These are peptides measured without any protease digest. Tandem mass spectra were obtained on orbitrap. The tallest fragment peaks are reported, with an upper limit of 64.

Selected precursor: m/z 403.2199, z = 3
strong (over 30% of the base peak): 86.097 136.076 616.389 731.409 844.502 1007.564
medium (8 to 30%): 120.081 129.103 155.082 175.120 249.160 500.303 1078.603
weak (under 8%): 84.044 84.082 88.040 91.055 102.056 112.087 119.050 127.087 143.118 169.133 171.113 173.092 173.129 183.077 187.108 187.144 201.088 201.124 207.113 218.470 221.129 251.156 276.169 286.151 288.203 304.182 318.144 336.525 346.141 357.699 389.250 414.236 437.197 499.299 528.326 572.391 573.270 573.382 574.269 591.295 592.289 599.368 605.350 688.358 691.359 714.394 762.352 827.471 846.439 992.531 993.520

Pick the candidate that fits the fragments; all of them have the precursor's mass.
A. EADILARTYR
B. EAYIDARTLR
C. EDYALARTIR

Choice B (EAYIDARTLR).

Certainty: very strong, 99%
What each peak is: 84.044 is imm(E-H2O); 86.097 is imm(L/I); 88.040 is imm(D); 102.056 is a1; 112.087 is imm(R-NH3); 136.076 is imm(Y); 173.092 is a2; 175.120 is y1; 183.077 is b2-H2O; 201.088 is b2; 288.203 is y2; 336.525 is y8+++; 346.141 is b3-H2O; 357.699 is y6-NH3++; 389.250 is y3; 414.236 is y7-NH3++; 528.326 is y4-NH3; 599.368 is y5-NH3; 616.389 is y5; 714.394 is y6-NH3; 731.409 is y6; 827.471 is y7-NH3; 844.502 is y7; 1007.564 is y8; 1078.603 is y9